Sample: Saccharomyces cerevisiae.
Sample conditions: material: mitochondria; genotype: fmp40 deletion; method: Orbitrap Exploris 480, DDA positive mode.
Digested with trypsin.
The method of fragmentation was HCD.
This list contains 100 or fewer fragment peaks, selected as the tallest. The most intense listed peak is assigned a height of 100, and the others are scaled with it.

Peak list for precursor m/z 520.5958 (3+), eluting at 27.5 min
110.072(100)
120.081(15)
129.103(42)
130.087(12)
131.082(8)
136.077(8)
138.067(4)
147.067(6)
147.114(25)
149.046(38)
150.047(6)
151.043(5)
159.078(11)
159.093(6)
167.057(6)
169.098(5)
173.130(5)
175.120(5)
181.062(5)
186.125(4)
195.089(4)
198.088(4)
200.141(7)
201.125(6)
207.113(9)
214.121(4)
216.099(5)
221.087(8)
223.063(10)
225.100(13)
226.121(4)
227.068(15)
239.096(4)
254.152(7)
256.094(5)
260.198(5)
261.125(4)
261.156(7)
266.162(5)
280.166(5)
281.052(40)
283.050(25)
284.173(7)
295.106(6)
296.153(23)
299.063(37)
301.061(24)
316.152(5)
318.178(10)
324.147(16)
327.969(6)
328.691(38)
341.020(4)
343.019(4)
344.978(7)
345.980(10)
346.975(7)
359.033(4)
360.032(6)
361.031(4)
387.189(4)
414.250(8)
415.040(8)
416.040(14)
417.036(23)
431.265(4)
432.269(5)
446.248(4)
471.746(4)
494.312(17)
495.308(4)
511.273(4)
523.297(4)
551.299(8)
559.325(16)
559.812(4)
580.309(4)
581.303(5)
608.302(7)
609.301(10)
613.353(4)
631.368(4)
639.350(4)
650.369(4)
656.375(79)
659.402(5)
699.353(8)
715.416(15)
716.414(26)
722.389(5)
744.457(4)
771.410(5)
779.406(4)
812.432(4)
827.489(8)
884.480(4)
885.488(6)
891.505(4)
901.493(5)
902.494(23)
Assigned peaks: 147.114 = y1, 284.173 = y2, 494.312 = y4, 631.368 = y5, 744.457 = y6, 446.248 = y7^2+, 559.812 = y9^2+, 227.068 = b2, 129.103 = y1-H2O, 130.087 = y1-NH3, 266.162 = y2-H2O, 827.489 = y7-CH4SO, 414.250 = y7-CH4SO^2+, 551.299 = y9-NH3^2+, 256.094 = a3, 110.072 = Imm-H
First choice: [-17.0265]-QDGGTNLM[+15.9949]LHPLHK - 99%
Modified residues: cyclisation to pyroglutamate on the N-terminus and oxidation on M8
Precursor error: +6.0 ppm
Explained intensity: 24%
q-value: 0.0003
Measured neutral mass: 1558.766 Da
Order not fixed by the main ion series: Q1-D2, G3-T5, N6-L7, P11-L12